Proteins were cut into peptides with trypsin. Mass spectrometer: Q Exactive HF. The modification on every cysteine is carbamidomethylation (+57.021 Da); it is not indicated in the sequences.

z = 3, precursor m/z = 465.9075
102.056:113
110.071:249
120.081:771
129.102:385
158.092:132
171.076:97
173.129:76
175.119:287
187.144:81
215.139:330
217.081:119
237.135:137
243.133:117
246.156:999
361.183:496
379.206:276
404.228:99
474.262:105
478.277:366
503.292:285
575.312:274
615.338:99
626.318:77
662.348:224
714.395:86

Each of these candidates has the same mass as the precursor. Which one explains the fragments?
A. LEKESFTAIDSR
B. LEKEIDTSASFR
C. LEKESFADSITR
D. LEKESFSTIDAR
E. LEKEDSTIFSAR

LEKESFSTIDAR, choice D.

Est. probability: 0.99
Matched peaks: {"175.119": "y1 +R", "246.156": "y2 +A", "361.183": "y3 +D", "474.262": "y4 +I", "575.312": "y5 +T", "662.348": "y6 +S", "243.133": "b2 +LE", "158.092": "y1-NH3", "215.139": "a2", "217.081": "int ES", "102.056": "immonium E", "120.081": "immonium F"}